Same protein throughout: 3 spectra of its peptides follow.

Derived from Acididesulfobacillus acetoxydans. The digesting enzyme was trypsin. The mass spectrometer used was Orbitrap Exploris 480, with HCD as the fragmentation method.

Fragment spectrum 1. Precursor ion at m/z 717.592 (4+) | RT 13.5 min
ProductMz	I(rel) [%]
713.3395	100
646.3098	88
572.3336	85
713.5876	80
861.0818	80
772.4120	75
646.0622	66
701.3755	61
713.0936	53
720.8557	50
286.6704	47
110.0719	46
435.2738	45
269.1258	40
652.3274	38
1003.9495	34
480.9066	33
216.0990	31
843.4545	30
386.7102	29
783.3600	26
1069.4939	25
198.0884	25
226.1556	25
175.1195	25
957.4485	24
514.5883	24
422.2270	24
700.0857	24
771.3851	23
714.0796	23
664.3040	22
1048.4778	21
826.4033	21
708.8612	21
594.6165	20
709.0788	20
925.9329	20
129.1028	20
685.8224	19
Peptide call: AGSAPKDQAQDQETHGGATSSAAEHFLR
Estimated probability: 99%
Fragment ions: 110.0719 is imm(H) | 175.1195 is y1 | 198.0884 is b3-H2O | 216.0990 is b3 | 226.1556 is PK internal | 269.1258 is b4-H2O | 286.6704 is y4++ | 386.7102 is y6++ | 422.2270 is y7++ | 435.2738 is y3 | 480.9066 is y14+++ | 514.5883 is y15+++ | 572.3336 is y4 | 652.3274 is y13++ | 701.3755 is y5 | 713.0936 is p-H2O++++ | 713.3395 is p-NH3++++ | 713.5876 is p-NH3++++ 13C | 720.8557 is y14++ | 771.3851 is y15++ | 772.4120 is y6 | 826.4033 is b9 | 843.4545 is y7 | 861.0818 is y24+++ | 925.9329 is b19++ | 957.4485 is y18++ | 1003.9495 is b21-H2O++ | 1048.4778 is b22++ | 1069.4939 is b11

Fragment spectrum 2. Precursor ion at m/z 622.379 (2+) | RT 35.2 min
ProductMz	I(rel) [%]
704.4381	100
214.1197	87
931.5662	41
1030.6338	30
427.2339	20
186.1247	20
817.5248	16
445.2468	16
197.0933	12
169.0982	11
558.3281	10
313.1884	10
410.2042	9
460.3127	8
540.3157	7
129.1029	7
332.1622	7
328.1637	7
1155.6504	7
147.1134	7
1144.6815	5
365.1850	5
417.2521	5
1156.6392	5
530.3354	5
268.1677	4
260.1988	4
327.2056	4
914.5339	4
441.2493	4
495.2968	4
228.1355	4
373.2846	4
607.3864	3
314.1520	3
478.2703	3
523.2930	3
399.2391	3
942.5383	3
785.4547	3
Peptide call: VNVNIPFSLIK
Estimated probability: 99%
Fragment ions: 129.1029 is y1-H2O | 147.1134 is y1 | 186.1247 is a2 | 197.0933 is b2-NH3 | 214.1197 is b2 | 228.1355 is NI internal | 260.1988 is y2 | 313.1884 is b3 | 314.1520 is PFS-H2O internal | 327.2056 is VNI internal | 328.1637 is NVN internal | 332.1622 is PFS internal | 373.2846 is y3 | 399.2391 is a4 | 410.2042 is b4-NH3 | 427.2339 is b4 | 441.2493 is NVNI internal | 445.2468 is IPFS internal | 460.3127 is y4 | 523.2930 is b5-NH3 | 540.3157 is b5 | 558.3281 is PFSLI internal | 607.3864 is y5 | 704.4381 is y6 | 817.5248 is y7 | 914.5339 is y8-NH3 | 931.5662 is y8 | 1030.6338 is y9 | 1144.6815 is y10

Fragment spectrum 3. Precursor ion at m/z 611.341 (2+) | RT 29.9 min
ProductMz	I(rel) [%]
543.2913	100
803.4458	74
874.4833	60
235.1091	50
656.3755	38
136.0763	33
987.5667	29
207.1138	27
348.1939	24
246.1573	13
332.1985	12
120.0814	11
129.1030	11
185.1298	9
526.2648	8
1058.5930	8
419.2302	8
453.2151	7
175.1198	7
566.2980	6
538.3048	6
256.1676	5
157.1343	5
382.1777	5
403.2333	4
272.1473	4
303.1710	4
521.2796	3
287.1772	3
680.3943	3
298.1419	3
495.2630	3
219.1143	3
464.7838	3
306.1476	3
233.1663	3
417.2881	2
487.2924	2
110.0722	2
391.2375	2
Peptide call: YALAFIPAEAR
Estimated probability: 99%
Fragment ions: 120.0814 is imm(F) | 136.0763 is imm(Y) | 157.1343 is AL-CO internal | 175.1198 is y1 | 185.1298 is AL internal | 207.1138 is a2 | 219.1143 is AF internal | 235.1091 is b2 | 246.1573 is y2 | 256.1676 is ALA internal | 272.1473 is y5++ | 298.1419 is PAE internal | 332.1985 is LAF internal | 348.1939 is b3 | 391.2375 is a4 | 403.2333 is ALAF internal | 419.2302 is b4 | 526.2648 is y5-NH3 | 538.3048 is a5 | 543.2913 is y5 | 566.2980 is b5 | 656.3755 is y6 | 803.4458 is y7 | 874.4833 is y8 | 987.5667 is y9

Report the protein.
YvlB/LiaX N-terminal domain-containing protein (DEACI_0703, A0A8S0WLK9).

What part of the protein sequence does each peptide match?
AGSAPKDQAQDQETHGGATSSAAEHFLR (46-73), VNVNIPFSLIK (84-94), YALAFIPAEAR (102-112).

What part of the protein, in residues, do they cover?
50 of the 162 residues, or 31%.